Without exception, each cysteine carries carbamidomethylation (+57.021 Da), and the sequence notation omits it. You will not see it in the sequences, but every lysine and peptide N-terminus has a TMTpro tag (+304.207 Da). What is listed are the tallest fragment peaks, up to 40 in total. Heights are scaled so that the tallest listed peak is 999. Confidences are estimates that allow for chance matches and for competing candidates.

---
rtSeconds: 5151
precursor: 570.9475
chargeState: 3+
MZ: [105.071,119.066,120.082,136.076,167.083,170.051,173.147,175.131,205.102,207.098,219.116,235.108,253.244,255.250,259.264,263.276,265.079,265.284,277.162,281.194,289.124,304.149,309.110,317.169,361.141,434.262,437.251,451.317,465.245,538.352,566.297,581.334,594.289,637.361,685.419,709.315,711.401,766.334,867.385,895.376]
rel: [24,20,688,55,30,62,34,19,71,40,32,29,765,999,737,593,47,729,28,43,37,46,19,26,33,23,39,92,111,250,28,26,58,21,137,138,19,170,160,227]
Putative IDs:
- CEDGEMFSK 99%
PTMs: only the fixed ones
Molecular formula: C60[13C]14H117N13[15N]4O24S2
Calculated monoisotopic mass: 1709.8250 Da
Precursor mass error: -2.5 ppm
Bonds covered: 8 of 8
Measured neutral mass: 1709.821 Da
Residues the ladder does not order: none
Labelled peaks:
imm. F	120.082
y2	538.352
b5	895.376
b4	766.334
a5	867.385
b3	709.315
y3	685.419
b1	465.245
y1	451.317
b2	594.289
a1	437.251
a2	566.297

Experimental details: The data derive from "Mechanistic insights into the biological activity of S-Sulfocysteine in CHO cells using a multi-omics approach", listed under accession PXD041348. Organism(s): Cricetulus griseus. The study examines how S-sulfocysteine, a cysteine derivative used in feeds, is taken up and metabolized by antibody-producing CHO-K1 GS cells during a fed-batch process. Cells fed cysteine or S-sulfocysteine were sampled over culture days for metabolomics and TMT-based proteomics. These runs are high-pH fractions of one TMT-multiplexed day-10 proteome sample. Experimental condition: run type: fraction series; strain: CHO-K1 GS; material: cells; extract: tryptic peptides, high pH reversed-phase fraction; fraction: fraction 2. Proteins were proteolysed with trypsin. MS used: timsTOF Pro.